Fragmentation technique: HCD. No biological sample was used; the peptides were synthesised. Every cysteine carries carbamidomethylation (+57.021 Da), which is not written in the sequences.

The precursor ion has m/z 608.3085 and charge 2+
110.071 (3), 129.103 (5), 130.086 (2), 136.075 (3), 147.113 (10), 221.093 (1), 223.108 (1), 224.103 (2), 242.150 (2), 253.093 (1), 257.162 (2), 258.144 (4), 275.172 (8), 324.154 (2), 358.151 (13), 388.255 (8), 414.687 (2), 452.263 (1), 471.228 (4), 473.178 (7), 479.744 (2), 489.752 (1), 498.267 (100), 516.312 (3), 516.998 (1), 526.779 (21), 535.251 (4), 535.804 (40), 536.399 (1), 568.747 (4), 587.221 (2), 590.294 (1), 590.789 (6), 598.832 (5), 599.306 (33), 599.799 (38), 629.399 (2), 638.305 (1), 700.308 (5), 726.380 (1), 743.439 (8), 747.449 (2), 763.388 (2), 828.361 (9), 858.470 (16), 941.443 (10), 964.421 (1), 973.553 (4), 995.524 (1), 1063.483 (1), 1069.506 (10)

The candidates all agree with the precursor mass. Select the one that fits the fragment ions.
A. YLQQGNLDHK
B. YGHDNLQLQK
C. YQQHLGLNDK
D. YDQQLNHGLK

Best fit: B
Ion matches (b and y): 5 for A, 21 for B, 4 for C and 4 for D.

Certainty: firm, 99%
Annotation: Imm-H (110.071), y(1)-H2O (129.103), y(1)-NH3 (130.086), Imm-Y (136.075), y(1) (147.113), b(2) (221.093), int LQ (242.150), int HD (253.093), y(2)-H2O (257.162), y(2)-NH3 (258.144), y(2) (275.172), b(3) (358.151), y(3) (388.255), b(7)^2+ (414.687), b(8)^2+ (471.228), b(4) (473.178), y(8)-NH3^2+ (489.752), y(8)^2+ (498.267), y(4) (516.312), y(9)^2+ (526.779), b(9)^2+ (535.251), b(5) (587.221), precursor-H2O^2+ (599.306), precursor-NH3^2+ (599.799), y(5) (629.399), b(6) (700.308), y(6) (743.439), b(7) (828.361), y(7) (858.470), b(8) (941.443), y(8) (995.524), b(9) (1069.506)